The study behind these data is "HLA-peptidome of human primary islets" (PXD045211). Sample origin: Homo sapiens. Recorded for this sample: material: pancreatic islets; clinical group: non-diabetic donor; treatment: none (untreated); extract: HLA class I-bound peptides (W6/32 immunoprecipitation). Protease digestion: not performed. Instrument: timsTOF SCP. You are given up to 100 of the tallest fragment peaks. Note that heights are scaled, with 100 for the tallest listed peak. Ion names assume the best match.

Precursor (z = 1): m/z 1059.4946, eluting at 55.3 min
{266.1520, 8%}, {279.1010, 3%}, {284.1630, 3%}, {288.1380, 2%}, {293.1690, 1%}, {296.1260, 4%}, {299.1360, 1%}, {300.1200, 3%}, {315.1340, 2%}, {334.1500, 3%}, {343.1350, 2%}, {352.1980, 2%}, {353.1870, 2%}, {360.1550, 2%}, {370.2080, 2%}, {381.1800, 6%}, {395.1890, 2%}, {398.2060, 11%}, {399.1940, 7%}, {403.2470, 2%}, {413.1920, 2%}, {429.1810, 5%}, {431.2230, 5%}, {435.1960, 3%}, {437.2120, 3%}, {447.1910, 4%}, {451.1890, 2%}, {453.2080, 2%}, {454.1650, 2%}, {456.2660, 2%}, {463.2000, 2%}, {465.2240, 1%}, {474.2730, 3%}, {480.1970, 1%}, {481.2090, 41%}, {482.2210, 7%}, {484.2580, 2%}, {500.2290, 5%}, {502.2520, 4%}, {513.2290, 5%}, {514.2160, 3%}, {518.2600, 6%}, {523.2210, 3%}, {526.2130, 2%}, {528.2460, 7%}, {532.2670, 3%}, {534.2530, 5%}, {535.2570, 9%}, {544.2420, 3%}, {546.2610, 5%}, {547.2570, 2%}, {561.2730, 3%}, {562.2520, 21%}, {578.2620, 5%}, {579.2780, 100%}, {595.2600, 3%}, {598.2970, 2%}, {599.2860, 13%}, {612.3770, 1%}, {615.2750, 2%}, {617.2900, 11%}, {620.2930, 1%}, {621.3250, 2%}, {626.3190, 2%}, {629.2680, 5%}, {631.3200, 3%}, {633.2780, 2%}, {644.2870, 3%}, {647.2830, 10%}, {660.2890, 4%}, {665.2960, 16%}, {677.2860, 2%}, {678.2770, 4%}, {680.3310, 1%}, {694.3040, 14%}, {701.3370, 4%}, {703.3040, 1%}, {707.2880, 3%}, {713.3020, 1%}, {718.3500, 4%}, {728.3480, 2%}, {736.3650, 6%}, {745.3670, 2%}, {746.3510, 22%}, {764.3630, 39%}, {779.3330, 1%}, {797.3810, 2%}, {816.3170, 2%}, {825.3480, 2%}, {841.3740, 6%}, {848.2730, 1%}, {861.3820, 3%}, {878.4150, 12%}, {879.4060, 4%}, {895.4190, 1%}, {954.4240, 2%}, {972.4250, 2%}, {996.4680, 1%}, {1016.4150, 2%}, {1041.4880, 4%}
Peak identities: int PSV-18 266.1520 | int PSV 284.1630 | y2 296.1260 | int DPS 300.1200 | int FDP 360.1550 | y3 395.1890 | int PSVN 398.2060 | int DPSV 399.1940 | int FDPS 447.1910 | a4 453.2080 | b4-18 463.2000 | b4 481.2090 | y4 482.2210 | y5-18 561.2730 | y5-17 562.2520 | b5 578.2620 | y5 579.2780 | b6-18 647.2830 | b6 665.2960 | y6-17 677.2860 | y6 694.3040 | a7 736.3650 | b7-18 746.3510 | b7 764.3630 | y7 841.3740 | b8-17 861.3820 | b8 878.4150 | b8 M+1 879.4060
Suggested sequence: FAFDPSVNY
Estimated confidence: secure
PTMs: none
Chemical formula: C51H66N10O15
Calculated monoisotopic mass: 1058.4709 Da
Error: +15.5 ppm
Intensity explained: 62%
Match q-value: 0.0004
Protein: E3 ubiquitin-protein ligase TRIM22 (TRIM22, Q8IYM9)
Location: 386-394
Species: Homo sapiens
Neutral mass: 1058.487 Da
Order not shown by the fragments: F1-A2